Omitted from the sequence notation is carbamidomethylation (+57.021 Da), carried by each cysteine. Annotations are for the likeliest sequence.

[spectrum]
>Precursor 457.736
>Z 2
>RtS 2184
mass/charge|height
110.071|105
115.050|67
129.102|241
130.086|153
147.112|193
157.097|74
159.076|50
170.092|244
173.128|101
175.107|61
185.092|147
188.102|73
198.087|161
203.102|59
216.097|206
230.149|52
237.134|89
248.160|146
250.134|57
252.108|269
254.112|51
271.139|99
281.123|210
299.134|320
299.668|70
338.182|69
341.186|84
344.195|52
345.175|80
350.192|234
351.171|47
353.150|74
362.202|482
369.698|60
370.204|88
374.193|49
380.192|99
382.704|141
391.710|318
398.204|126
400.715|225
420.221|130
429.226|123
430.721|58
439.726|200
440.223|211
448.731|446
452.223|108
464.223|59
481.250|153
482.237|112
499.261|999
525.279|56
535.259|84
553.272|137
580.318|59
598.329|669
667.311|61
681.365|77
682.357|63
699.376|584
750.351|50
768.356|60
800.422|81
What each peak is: 147.11: y1, 248.16: y2, 362.20: y3, 499.26: y4, 250.13: y4^2, 598.33: y5, 299.67: y5^2, 699.38: y6, 350.19: y6^2, 800.42: y7, 400.72: y7^2, 429.23: y8^2, 115.05: b2, 216.10: b3, 553.27: b6, 667.31: b7, 768.36: b8, 129.10: y1-H2O, 130.09: y1-NH3, 230.15: y2-H2O, 344.20: y3-H2O, 345.18: y3-NH3, 481.25: y4-H2O, 482.24: y4-NH3, 580.32: y5-H2O, 681.37: y6-H2O, 341.19: y6-H2O^2, 391.71: y7-H2O^2, 420.22: y8-H2O^2, 198.09: b3-H2O, 299.13: b4-H2O, 398.20: b5-H2O, 535.26: b6-H2O, 750.35: b8-H2O, 188.10: a3, 525.28: a6, 448.73: parent-H2O^2, 159.08: GT internal, 175.11: TT-CO internal, 185.09: TT-H2O internal, 203.10: TT internal, 237.13: VH internal, 252.11: HN internal, 338.18: TVH internal, 452.22: TVHN internal, 110.07: Imm-H
Shortlist:
* GGTTVHNTK [high]
Modified residues: none
Calculated mass: 913.4617 Da
Explained intensity: 81%
Bonds covered: 8 of 8
Species: Homo sapiens
Observed mass: 913.457 Da
Order not fixed by the main ion series: none

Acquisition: Source species: Homo sapiens. Fragmentation mode: HCD.